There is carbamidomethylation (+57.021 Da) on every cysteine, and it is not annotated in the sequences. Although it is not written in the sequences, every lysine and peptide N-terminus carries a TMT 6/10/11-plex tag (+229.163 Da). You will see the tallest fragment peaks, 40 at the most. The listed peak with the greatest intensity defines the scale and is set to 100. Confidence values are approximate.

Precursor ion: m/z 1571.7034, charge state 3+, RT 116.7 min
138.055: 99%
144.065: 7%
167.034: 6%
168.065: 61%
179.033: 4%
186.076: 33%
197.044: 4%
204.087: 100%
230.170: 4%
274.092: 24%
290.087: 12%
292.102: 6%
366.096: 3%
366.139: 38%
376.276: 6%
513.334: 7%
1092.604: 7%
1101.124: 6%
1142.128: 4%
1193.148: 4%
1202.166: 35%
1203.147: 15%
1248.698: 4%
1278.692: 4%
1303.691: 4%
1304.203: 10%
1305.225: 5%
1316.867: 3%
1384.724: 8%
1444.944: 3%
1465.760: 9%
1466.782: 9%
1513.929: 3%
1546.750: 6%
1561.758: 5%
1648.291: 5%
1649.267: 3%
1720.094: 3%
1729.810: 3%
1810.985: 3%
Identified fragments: none
Peptide candidates: no confident match

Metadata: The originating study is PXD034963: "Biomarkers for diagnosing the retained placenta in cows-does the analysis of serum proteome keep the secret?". Origin (species): Bos taurus. Recorded for this sample: material: serum; time: 12-24 h after calving; mixed groups: retained placenta and physiologic puerperium samples plus pooled internal standard. Digested with trypsin. What were the spectra measured on? Q Exactive.